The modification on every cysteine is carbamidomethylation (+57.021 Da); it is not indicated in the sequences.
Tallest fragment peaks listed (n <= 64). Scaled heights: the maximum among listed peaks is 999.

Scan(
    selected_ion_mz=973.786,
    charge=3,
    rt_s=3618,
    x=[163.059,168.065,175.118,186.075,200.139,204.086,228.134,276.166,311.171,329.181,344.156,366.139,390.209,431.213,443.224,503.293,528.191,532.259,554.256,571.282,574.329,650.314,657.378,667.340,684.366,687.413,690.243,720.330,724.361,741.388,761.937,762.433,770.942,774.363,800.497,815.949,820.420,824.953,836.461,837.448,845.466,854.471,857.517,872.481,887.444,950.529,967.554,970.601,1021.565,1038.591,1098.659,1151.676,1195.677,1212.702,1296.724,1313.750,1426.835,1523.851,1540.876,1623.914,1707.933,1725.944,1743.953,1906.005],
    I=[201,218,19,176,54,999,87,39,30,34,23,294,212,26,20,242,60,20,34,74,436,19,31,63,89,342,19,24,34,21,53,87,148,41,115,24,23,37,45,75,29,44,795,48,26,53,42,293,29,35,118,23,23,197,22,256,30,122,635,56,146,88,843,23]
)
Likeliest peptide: N(HexNAc2Hex6)LTNQLGLLAINTR
Conf.: 90%
Other possibilities: nothing close
PTMs: an N-glycan of composition HexNAc2Hex6 on N1
Calculated monoisotopic mass: 2918.3490 Da
Bonds covered: 13 of 13
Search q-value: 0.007
Source protein: Myeloperoxidase (Mpo, P11247)
Taxon: Mus musculus
Neutral mass: 2918.336 Da
Assignments: y1 175.12, y2 276.17, y3 390.21, y4 503.29, y5 574.33, y6 687.41, y7 800.50, y8 857.52, y9 970.60, y10 1098.66, y11 1212.70, y12 1313.75, y12^2 657.38, y13 1426.84, b2 228.13, b3 329.18, b4 443.22, b5 571.28, b6 684.37, b7 741.39, b8 854.47, b9 967.55, b10 1038.59, b11 1151.68, y11-17 1195.68, y12-17 1296.72, b3-18 311.17, b5-17 554.26, b6-17 667.34, b7-17 724.36, b8-18 836.46, b8-17 837.45, b9-17 950.53, b10-17 1021.57, a2 200.14, HexNAc-2H2O 168.07, HexNAc-H2O 186.08, HexNAc 204.09, HexHexNAc 366.14, Hex2HexNAc 528.19, Y0^2 770.94, Y1^2 872.48, Y0 1540.88, Y1 1743.95, int(TNQ) 344.16

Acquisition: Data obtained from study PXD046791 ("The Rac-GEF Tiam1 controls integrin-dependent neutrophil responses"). Origin (species): Mus musculus. Sample conditions: material: neutrophils; treatment: fMLP; bait GST-Rac1-G15A; extract: GST-Rac1-G15A pull-down, high-pH reversed-phase fractions. Proteins were cut into peptides with trypsin. Which instrument and fragmentation? Orbitrap Fusion Lumos and HCD.